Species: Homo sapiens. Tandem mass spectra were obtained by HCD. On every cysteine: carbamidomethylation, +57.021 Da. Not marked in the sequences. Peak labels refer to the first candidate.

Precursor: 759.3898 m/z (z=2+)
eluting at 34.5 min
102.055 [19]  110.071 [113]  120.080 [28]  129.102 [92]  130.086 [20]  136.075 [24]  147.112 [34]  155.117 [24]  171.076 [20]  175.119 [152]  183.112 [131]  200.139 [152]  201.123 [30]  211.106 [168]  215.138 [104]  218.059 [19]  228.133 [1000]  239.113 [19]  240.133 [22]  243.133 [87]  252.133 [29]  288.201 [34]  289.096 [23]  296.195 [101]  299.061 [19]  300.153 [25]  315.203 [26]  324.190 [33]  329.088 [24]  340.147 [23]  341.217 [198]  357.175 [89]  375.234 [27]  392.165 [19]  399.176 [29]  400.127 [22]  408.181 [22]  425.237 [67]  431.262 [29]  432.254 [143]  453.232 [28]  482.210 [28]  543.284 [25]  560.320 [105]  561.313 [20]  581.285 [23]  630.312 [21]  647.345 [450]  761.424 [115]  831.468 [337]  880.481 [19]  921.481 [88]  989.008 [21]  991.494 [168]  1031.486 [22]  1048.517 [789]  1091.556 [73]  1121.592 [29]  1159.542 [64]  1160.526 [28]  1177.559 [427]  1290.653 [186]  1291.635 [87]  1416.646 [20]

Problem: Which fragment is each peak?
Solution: 175.119 (y1 +R) | 288.201 (y2 +L) | 375.234 (y3 +S) | 432.254 (y4 +G) | 560.320 (y5 +Q) | 647.345 (y6 +S) | 831.468 (y8 +AL) | 991.494 (y9 +C) | 1048.517 (y10 +G) | 1177.559 (y11 +E) | 1290.653 (y12 +L) | 228.133 (b2 +LN) | 341.217 (b3 +L) | 543.284 (y5-NH3) | 630.312 (y6-NH3) | 1031.486 (y10-NH3) | 1159.542 (y11-H2O) | 1160.526 (y11-NH3) | 211.106 (b2-NH3) | 324.190 (b3-NH3) | 453.232 (b4-NH3) | 200.139 (a2) | 183.112 (internal-LS-H2O) | 201.123 (internal-LS) | 215.138 (internal-LE-CO) | 218.059 (internal-GC) | 243.133 (internal-LE) | 289.096 (internal-GCA) | 300.153 (internal-LEG) | 357.175 (internal-NLE) | 102.055 (imm. E)

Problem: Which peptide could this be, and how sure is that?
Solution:
* LNLEGCALSQGSLR [confident]

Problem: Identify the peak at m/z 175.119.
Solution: Ion y1 is the peak at m/z 175.119: the last residue (R), charge 1+.

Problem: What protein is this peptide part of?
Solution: Opioid growth factor receptor (OGFR, Q9NZT2), residues 412 to 425.

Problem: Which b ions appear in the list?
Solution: b2 and b3.